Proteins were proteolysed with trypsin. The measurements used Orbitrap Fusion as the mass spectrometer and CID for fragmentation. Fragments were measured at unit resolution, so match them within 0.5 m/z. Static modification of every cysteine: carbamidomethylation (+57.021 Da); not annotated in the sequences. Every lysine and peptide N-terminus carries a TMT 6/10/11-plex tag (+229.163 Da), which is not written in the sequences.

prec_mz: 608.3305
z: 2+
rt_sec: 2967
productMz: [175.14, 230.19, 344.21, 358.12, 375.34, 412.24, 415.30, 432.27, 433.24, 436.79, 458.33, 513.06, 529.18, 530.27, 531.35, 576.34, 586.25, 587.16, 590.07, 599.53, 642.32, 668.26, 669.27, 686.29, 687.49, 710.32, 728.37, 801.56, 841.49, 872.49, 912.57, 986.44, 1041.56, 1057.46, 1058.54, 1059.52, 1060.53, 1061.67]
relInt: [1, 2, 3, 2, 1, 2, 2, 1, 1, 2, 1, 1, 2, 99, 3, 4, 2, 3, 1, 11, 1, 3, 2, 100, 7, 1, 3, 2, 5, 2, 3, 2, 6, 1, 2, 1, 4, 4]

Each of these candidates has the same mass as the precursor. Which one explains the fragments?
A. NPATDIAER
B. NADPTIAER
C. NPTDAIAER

NADPTIAER (B).

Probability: 0.99
Explained peaks:
175.14,y1
344.21,b1
415.30,b2
530.27,b3
531.35,b3 M+1
599.53,precursor-H2O^2
668.26,y6-H2O
686.29,y6
687.49,y6 M+1
728.37,b5
841.49,b6
872.49,y8
912.57,b7
1041.56,b8